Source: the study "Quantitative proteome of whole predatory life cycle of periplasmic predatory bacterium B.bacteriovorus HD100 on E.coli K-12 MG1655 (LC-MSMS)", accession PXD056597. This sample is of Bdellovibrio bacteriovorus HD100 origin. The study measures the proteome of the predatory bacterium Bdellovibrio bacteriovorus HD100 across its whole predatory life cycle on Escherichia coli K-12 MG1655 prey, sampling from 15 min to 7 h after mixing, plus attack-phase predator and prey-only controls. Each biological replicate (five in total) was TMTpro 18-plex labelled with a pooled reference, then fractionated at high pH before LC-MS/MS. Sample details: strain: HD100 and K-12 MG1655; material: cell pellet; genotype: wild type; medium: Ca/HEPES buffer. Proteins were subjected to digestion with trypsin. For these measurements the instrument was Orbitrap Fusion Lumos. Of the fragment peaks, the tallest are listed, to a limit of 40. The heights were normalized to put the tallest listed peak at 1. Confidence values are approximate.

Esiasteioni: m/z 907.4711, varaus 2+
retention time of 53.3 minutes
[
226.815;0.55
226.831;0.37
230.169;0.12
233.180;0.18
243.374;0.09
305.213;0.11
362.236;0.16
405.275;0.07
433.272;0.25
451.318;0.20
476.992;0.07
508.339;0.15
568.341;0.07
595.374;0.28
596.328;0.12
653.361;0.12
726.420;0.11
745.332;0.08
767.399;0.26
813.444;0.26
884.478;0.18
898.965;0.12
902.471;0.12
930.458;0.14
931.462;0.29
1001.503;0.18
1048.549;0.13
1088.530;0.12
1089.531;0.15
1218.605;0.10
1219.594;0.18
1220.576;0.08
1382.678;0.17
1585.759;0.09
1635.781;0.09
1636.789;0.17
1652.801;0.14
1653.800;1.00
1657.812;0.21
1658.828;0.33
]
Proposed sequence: (tmtpro)-GAYGNYASMSGK(tmtpro)
Posterior probability: 0.99
PTMs: a TMTpro tag on the N-terminus and a TMTpro tag on K12
Theoretical neutral mass: 1812.9326 Da
Error: -2.7 ppm
Share of listed intensity explained: 43%
Bond coverage: 11 of 11
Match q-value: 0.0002
From protein: Uncharacterized protein (Bd1160, Q6MNS7)
Stretches of unproven order: none
Marked peaks:
[
226.815;0.55 "unknown"
226.831;0.37 "unknown"
230.169;0.12 "unknown"
233.180;0.18 "unknown"
243.374;0.09 "unknown"
305.213;0.11 "tag ion"
362.236;0.16 "b1"
405.275;0.07 "a2"
433.272;0.25 "b2"
451.318;0.20 "y1"
476.992;0.07 "unknown"
508.339;0.15 "y2"
568.341;0.07 "a3"
595.374;0.28 "y3"
596.328;0.12 "b3"
653.361;0.12 "b4"
726.420;0.11 "y4"
745.332;0.08 "unknown"
767.399;0.26 "b5"
813.444;0.26 "y5"
884.478;0.18 "y6"
898.965;0.12 "precursor-17^2"
902.471;0.12 "a6"
930.458;0.14 "b6"
931.462;0.29 "unknown"
1001.503;0.18 "b7"
1048.549;0.13 "unknown"
1088.530;0.12 "b8"
1089.531;0.15 "b8 iso1"
1218.605;0.10 "y9"
1219.594;0.18 "unknown"
1220.576;0.08 "unknown"
1382.678;0.17 "unknown"
1585.759;0.09 "unknown"
1635.781;0.09 "unknown"
1636.789;0.17 "unknown"
1652.801;0.14 "unknown"
1653.800;1.00 "unknown"
1657.812;0.21 "unknown"
1658.828;0.33 "unknown"
]